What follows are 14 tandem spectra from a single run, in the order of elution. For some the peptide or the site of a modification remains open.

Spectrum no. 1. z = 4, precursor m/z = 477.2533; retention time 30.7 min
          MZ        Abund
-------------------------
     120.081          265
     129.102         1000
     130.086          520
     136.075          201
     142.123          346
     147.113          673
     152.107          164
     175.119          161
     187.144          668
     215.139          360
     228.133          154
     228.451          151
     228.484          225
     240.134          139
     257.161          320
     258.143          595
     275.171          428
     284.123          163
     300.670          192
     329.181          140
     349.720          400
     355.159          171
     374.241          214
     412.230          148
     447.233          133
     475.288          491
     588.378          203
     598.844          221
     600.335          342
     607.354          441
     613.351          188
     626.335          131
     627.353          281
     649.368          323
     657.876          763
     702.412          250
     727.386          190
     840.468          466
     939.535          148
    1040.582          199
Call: EHRQTIQYIHPADAVK
Estimated confidence: 60%
Fragment assignments:
- 129.102: y1-H2O
- 130.086: y1-NH3
- 136.075: immonium Y
- 147.113: y1
- 300.670: y6++
- 447.233: b7++
- 600.335: y6
Probable co-eluting peptide: LTQRQVNITVQK (3+, m/z 476.62): b2 215.139, y2 275.171, y3 374.241, y4 475.288, b5 627.353, y6 702.412, b7 840.468

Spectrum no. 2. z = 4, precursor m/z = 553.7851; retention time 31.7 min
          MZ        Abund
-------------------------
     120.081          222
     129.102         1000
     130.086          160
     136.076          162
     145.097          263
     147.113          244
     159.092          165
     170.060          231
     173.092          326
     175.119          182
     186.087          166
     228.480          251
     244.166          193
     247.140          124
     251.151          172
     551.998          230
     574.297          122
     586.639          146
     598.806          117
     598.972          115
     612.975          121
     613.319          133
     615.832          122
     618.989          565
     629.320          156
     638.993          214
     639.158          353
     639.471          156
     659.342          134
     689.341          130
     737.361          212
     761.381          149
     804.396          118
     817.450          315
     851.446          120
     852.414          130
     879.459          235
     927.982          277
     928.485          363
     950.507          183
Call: ATGQPPSKEGLEAEGGGLRETK
Estimated confidence: 60%
Fragment assignments:
- 129.102: y1-H2O
- 130.086: y1-NH3
- 145.097: a2
- 147.113: y1
- 173.092: b2
- 586.639: y17+++
- 618.989: y18+++
- 689.341: b21+++
- 817.450: y8
- 879.459: y17++
- 927.982: y18++
- 928.485: y9-H2O

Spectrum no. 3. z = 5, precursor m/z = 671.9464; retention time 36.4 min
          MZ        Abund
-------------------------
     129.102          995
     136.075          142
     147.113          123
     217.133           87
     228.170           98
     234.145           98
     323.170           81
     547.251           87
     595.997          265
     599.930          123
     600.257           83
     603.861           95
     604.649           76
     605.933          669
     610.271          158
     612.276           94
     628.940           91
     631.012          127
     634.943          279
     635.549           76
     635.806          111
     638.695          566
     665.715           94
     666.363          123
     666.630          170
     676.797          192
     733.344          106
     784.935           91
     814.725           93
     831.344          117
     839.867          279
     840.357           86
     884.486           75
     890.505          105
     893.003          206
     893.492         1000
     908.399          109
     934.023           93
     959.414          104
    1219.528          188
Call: HQKEAEEEELEIPPQYQAGGSGIHRPVAKK
Estimated confidence: 60%
Fragment assignments:
- 129.102: y1-H2O
- 136.075: immonium Y
- 147.113: y1
- 603.861: y12++
- 612.276: b10++
- 631.012: y18+++
- 676.797: b11++
- 733.344: b12++
- 784.935: y15++

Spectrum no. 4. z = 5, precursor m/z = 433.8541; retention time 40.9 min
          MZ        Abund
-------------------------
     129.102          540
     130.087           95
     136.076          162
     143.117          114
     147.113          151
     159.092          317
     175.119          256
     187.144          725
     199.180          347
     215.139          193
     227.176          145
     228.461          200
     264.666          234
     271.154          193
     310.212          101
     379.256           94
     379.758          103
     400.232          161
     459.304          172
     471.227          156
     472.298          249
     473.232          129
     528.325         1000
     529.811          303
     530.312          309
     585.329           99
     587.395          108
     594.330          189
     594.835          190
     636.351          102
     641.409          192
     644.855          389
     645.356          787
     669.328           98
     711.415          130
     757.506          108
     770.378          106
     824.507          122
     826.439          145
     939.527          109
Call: TKDQLDSTGRPLVILPQRK
Estimated confidence: 60%
Fragment assignments:
- 129.102: y1-H2O
- 130.087: y1-NH3
- 147.113: y1
- 264.666: y4++
- 310.212: internal PLV
- 473.232: b4
- 528.325: y4
- 641.409: y5

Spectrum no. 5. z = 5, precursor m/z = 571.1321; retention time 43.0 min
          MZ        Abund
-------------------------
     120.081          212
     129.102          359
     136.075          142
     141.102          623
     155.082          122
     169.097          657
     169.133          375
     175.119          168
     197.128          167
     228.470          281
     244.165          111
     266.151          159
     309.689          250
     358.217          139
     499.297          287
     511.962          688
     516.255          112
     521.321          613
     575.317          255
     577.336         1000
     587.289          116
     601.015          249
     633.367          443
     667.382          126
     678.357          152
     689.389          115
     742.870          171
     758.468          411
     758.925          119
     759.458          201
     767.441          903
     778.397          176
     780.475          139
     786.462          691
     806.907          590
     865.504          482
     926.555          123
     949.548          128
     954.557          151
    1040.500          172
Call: RPLPGPPAPAPAPVPAARPPPPAPGPRPR
Estimated confidence: 90%
Protein's organism: Homo sapiens
Fragment assignments:
- 141.102: internal PA-CO
- 155.082: internal PG
- 169.097: internal PA
- 169.133: internal PV-CO
- 175.119: y1
- 197.128: internal PV
- 266.151: internal PPA
- 309.689: b6++
- 358.217: b7++
- 511.962: y15+++
- 521.321: b5
- 577.336: y17+++
- 601.015: y18+++
- 633.367: y19+++
- 689.389: y21+++
- 758.468: a8
- 758.925: y15-NH3++
- 767.441: y15++
- 786.462: b8
- 865.504: y17++
- 926.555: a10
- 949.548: y19++
- 954.557: b10

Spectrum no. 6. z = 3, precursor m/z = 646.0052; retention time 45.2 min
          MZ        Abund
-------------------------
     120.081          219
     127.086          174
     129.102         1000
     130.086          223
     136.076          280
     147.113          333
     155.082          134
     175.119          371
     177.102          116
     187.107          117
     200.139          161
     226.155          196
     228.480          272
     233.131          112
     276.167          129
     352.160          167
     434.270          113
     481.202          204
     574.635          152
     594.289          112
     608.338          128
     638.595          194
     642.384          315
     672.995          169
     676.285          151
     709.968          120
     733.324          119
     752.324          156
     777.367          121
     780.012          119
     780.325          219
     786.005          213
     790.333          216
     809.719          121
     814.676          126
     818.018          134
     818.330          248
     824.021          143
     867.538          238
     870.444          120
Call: DVHEITSDTAPKPDAVLK
Estimated confidence: 90%
Protein's organism: Homo sapiens
Fragment assignments:
- 129.102: y1-H2O
- 130.086: y1-NH3
- 147.113: y1
- 187.107: a2
- 352.160: b3
- 434.270: y8++
- 481.202: b4
- 594.289: b5
- 608.338: internal PKPDAV
- 642.384: y6
- 867.538: y8

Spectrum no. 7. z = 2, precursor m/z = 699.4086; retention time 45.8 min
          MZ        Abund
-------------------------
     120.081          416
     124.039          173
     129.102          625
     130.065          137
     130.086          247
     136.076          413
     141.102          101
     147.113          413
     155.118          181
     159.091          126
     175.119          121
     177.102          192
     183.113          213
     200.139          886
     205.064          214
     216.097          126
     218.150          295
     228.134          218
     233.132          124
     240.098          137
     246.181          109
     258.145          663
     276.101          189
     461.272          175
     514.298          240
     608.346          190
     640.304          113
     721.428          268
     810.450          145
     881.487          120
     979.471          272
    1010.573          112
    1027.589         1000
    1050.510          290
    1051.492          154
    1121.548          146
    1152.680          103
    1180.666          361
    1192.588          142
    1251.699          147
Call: SGLIPIRNVTEAK
Estimated confidence: 90%
Protein's organism: Homo sapiens
Fragment assignments:
- 129.102: y1-H2O
- 130.086: y1-NH3
- 147.113: y1
- 200.139: y2-H2O
- 218.150: y2
- 258.145: b3
- 514.298: y9++
- 1027.589: y9
- 1152.680: a11
- 1180.666: b11
- 1251.699: b12
Probable co-eluting peptide: GM[Oxidation]AAAGNYAWVNR (2+, m/z 698.83): y1 175.119, b2 205.064, b3 276.101, y8 979.471, y9 1050.510, y10 1121.548, y11 1192.588

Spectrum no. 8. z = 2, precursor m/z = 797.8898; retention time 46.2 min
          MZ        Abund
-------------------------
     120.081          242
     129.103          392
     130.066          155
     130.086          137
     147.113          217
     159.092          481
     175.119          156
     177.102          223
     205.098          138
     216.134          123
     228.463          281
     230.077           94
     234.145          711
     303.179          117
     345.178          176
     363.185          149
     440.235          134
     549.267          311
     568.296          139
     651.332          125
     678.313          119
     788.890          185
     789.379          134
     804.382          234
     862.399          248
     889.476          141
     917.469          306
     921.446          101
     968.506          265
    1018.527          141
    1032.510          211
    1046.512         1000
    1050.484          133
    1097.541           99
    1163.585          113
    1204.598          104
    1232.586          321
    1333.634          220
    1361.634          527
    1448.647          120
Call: SERSSSGLLEWESK
Estimated confidence: 99%
Protein's organism: Homo sapiens
Fragment assignments:
- 129.103: y1-H2O
- 130.086: y1-NH3
- 147.113: y1
- 159.092: immonium W
- 216.134: y2-H2O
- 234.145: y2
- 345.178: y3-H2O
- 363.185: y3
- 549.267: y4
- 678.313: y5
- 788.890: precursor-H2O++
- 789.379: precursor-NH3++
- 804.382: b8
- 889.476: a9
- 917.469: b9
- 1046.512: b10
- 1204.598: y11-H2O
- 1232.586: b11
- 1333.634: a12
- 1361.634: b12
- 1448.647: b13

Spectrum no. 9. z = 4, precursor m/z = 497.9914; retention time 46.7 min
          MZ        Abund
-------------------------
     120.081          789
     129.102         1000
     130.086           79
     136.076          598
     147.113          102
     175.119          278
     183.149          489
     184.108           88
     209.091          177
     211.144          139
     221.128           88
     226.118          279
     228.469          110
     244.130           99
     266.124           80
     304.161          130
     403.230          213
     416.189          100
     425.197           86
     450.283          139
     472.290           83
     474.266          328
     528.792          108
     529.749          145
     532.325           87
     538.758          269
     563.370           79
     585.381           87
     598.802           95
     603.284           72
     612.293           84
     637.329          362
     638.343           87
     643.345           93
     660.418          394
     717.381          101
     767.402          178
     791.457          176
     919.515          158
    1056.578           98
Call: EGHTSVHTLNFEYAVER
Estimated confidence: 99%
Protein's organism: Homo sapiens
Fragment assignments:
- 120.081: immonium F
- 136.076: immonium Y
- 175.119: y1
- 304.161: y2
- 403.230: y3
- 416.189: b8-H2O++
- 425.197: b8++
- 474.266: y4
- 529.749: b10-H2O++
- 538.758: b10++
- 603.284: b11-H2O++
- 612.293: b11++
- 637.329: y5

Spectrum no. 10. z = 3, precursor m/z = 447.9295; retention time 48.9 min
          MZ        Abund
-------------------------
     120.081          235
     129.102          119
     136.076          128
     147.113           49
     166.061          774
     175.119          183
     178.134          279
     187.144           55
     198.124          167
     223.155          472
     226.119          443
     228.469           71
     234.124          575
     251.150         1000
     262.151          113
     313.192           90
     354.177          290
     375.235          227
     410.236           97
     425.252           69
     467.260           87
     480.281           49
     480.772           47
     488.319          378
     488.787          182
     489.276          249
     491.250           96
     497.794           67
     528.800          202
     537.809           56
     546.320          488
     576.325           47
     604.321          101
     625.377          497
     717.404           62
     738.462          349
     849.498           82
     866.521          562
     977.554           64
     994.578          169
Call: QLNRLLGVSWR
Estimated confidence: 90%
Protein's organism: Homo sapiens
Fragment assignments:
- 175.119: y1
- 313.192: b5++
- 604.321: y5
- 625.377: b5
- 717.404: y6
- 738.462: b6

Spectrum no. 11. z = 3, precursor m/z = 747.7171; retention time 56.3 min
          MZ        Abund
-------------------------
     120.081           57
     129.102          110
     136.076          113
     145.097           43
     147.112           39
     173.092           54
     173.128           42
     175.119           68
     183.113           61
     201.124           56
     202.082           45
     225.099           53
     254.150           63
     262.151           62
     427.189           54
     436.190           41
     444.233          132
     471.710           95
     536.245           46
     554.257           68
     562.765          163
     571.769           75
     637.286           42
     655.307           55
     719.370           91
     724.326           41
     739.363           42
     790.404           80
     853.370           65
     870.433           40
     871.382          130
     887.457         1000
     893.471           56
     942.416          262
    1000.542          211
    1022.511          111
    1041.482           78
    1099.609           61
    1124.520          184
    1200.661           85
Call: SHETVTSEAVTVLPASQLESR
Estimated confidence: 99%
Protein's organism: Homo sapiens
Fragment assignments:
- 173.128: internal TV-CO
- 175.119: y1
- 183.113: internal TV-H2O
- 201.124: internal TV
- 225.099: b2
- 262.151: y2
- 427.189: b8-H2O++
- 436.190: b8++
- 444.233: y8++
- 471.710: b9++
- 536.245: b5-H2O
- 554.257: b5
- 562.765: b11-H2O++
- 571.769: b11++
- 637.286: b6-H2O
- 655.307: b6
- 719.370: y6
- 724.326: b7-H2O
- 790.404: y7
- 853.370: b8-H2O
- 870.433: y8-NH3
- 871.382: b8
- 887.457: y8
- 942.416: b9
- 1000.542: y9
- 1041.482: b10
- 1099.609: y10
- 1124.520: b11-H2O
- 1200.661: y11

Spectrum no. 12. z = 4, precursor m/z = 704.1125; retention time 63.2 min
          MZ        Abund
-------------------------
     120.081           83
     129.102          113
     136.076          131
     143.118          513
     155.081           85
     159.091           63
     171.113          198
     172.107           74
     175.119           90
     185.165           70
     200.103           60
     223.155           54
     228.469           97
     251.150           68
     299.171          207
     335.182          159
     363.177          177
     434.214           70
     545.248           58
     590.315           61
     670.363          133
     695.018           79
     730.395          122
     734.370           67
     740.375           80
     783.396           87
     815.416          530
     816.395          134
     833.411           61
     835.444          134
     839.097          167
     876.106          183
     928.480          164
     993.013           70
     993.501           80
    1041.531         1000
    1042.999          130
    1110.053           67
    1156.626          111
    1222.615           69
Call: GLQAPGAHPEWGSSVPLRQDLWQQR
Estimated confidence: 90%
Protein's organism: Homo sapiens
Fragment assignments:
- 143.118: a2
- 155.081: internal PG
- 159.091: immonium W
- 171.113: b2
- 172.107: internal QA-CO
- 175.119: y1
- 200.103: internal QA
- 299.171: b3
- 363.177: internal PGAH
- 670.363: y10++
- 730.395: y5
- 740.375: y18+++
- 815.416: y21+++
- 835.444: y14++
- 839.097: y22+++
- 928.480: y15++
- 993.013: y16++
- 1041.531: y17++
- 1110.053: y18++
- 1222.615: y21++

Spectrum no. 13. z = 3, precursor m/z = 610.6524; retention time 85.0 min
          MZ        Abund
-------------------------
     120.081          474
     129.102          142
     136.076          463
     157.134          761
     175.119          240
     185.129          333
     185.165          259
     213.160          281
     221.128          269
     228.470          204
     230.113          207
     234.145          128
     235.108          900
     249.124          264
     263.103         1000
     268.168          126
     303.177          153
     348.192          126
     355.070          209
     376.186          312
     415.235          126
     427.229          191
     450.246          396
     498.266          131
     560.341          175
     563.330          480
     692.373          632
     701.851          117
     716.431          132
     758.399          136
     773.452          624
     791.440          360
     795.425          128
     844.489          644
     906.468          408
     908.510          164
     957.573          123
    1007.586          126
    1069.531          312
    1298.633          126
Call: AITFVTQYDVELFQR
Estimated confidence: 99%
Protein's organism: Homo sapiens
Fragment assignments:
- 120.081: immonium F
- 136.076: immonium Y
- 157.134: a2
- 175.119: y1
- 185.129: b2
- 221.128: internal TF-CO
- 230.113: internal TQ
- 249.124: internal TF
- 268.168: b3-H2O
- 303.177: y2
- 348.192: internal TFV
- 415.235: b4-H2O
- 450.246: y3
- 563.330: y4
- 692.373: y5
- 791.440: y6
- 906.468: y7
- 1069.531: y8
- 1298.633: y10
Probable co-eluting peptide: DFLAGGVAAAISK (2+, m/z 610.34): y2 234.145, b2 263.103, b3 376.186, y6 560.341, y8 716.431, y9 773.452, y10 844.489, y11 957.573

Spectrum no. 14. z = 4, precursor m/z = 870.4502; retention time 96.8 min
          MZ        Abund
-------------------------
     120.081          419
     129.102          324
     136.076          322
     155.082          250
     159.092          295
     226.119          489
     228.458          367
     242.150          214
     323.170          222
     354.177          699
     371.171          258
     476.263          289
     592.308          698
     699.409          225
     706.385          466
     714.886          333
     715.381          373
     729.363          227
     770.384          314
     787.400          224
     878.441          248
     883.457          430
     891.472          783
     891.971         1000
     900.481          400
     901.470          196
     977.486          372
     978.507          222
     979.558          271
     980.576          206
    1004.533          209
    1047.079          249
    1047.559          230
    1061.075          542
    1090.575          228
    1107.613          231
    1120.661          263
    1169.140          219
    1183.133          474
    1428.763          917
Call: NSPVFELLPCGIIQGEPGAQPQLITFHPSFNK
Estimated confidence: 90%
Protein's organism: Homo sapiens
Fragment assignments:
- 120.081: immonium F
- 129.102: y1-H2O
- 226.119: internal PGA
- 354.177: internal QPQ
- 592.308: y5
- 699.409: internal PVFELL
- 714.886: y12++
- 715.381: y12++ isotope
- 729.363: y6
- 787.400: b7
- 883.457: b8-NH3
- 891.472: y16++
- 891.971: y16++ isotope
- 900.481: b8
- 977.486: y8
- 1090.575: y9
- 1428.763: y12

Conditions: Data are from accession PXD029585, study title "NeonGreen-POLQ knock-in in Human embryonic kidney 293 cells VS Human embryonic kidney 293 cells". Species: Homo sapiens. Pull-down of endogenously NeonGreen-tagged DNA polymerase theta (Polθ) from nuclear extracts of HEK-293T knock-in cells to identify its binding partners, compared with the same beads incubated in extracts of untagged parental HEK cells. The study addresses how Polθ repairs DNA double-strand breaks in mitosis and interacts with homologous recombination proteins; three independent experiments were analysed. Sample conditions: strain: HEK-293T; material: nuclear extract; extract: mNeonGreen-Trap immunoprecipitation. The peptides come from proteins digested with trypsin. Fragmentation was carried out by HCD, with Orbitrap Exploris 480 as the instrument.